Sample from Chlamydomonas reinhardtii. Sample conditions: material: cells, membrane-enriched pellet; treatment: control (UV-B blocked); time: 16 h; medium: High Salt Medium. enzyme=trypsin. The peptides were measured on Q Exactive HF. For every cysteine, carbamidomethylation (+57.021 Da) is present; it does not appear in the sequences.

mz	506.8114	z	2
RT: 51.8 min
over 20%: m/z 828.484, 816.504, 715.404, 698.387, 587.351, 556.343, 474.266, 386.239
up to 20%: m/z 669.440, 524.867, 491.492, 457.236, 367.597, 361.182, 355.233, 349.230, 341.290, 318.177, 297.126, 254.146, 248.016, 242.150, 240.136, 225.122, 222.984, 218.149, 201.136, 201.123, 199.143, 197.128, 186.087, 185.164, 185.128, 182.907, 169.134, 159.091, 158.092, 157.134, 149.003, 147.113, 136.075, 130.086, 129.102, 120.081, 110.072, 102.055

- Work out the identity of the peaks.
  361.182,y3+
474.266,y4+
587.351,y5+
715.404,y6+
828.484,y7+
185.128,b2+
158.092,y1-NH3+
457.236,y4-NH3+
698.387,y6-NH3+
157.134,a2+
242.150,internal LQ
355.233,internal LLQ
102.055,Imm-E

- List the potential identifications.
  ALLQLIGER - very strong

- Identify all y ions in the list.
  y3, y4, y5, y6 and y7.